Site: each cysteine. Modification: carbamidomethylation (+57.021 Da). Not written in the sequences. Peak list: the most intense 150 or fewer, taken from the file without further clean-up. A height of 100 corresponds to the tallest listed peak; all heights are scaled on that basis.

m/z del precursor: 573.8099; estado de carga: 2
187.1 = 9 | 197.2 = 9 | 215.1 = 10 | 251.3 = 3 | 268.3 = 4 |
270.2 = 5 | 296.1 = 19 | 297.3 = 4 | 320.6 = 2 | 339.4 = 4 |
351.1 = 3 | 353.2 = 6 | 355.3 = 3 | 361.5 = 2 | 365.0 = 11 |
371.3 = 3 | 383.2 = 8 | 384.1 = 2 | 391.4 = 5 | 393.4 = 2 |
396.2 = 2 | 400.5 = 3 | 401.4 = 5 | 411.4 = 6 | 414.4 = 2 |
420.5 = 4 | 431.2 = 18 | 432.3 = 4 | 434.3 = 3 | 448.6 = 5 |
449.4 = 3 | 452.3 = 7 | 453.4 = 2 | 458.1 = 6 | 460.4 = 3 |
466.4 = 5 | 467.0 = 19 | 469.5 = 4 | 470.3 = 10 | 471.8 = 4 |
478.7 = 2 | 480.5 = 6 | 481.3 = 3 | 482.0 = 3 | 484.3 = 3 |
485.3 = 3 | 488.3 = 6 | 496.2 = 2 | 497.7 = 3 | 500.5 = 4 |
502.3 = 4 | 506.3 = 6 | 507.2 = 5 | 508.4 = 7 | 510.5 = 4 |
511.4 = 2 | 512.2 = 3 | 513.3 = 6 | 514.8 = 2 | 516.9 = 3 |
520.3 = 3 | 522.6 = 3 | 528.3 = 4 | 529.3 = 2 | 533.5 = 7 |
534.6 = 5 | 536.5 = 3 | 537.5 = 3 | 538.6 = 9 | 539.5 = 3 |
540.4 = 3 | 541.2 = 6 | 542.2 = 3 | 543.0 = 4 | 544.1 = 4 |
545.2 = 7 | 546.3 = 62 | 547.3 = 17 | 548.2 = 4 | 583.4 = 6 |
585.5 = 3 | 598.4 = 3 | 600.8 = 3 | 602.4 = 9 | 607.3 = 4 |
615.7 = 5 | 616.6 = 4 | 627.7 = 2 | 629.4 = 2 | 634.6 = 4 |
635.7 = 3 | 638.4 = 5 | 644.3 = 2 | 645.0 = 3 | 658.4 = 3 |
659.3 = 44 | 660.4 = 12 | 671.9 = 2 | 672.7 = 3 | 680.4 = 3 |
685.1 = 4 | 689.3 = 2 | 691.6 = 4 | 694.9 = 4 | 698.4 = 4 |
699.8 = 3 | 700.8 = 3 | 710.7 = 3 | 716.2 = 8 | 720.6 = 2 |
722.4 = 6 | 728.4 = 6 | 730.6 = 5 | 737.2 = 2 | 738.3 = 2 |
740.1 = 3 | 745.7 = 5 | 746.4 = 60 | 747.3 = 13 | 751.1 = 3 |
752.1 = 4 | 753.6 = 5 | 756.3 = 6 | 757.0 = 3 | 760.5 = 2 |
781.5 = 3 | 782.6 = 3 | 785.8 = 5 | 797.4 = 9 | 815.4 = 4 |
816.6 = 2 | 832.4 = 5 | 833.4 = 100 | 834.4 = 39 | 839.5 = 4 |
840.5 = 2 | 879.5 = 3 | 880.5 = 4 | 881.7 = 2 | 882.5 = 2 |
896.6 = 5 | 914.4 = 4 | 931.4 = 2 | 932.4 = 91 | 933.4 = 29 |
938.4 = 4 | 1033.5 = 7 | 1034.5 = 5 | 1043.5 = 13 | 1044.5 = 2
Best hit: LTVSSLDYSR(+6) - near certain, 99%
Calculated mass: 1145.6024 Da; Mass error: +2.5 ppm; Explained intensity: 55%; Bond coverage: 8 of 9; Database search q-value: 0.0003; Protein: Rapamycin-insensitive companion of mTOR (RICTOR, Q6R327); Location: 700-709; Observed mass: 1145.605 Da; Order not shown by the fragments: S9-R10
Peak annotations: 431.2: y_3; 546.3: y_4; 659.3: y_5; 746.4: y_6; 833.4: y_7; 932.4: y_8; 467.0: y_8^2; 1033.5: y_9; 215.1: b_2; 488.3: b_5; 879.5: b_8; 815.4: y_7-H2O; 197.2: b_2-H2O; 296.1: b_3-H2O; 470.3: b_5-H2O; 698.4: b_7-H2O; 187.1: a_2; 432.3: y_3+i; 547.3: y_4+i; 660.4: y_5+i; 747.3: y_6+i; 816.6: y_7-H2O+i; 834.4: y_7+i; 933.4: y_8+i; 1034.5: y_9+i

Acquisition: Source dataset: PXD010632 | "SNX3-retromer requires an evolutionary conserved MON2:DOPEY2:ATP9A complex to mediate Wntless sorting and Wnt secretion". The sample was prepared from Homo sapiens. The sample: strain: RPE-1; material: cell lysate; extract: GFP nanotrap immunoprecipitation; silac channels: GFP (light), GFP-SNX3 (medium), GFP-SNX12 (heavy). For digestion, trypsin was used. Instrument = LTQ Orbitrap Velos; fragmentation = CID. The fragment scans are low resolution (about ±0.5 m/z).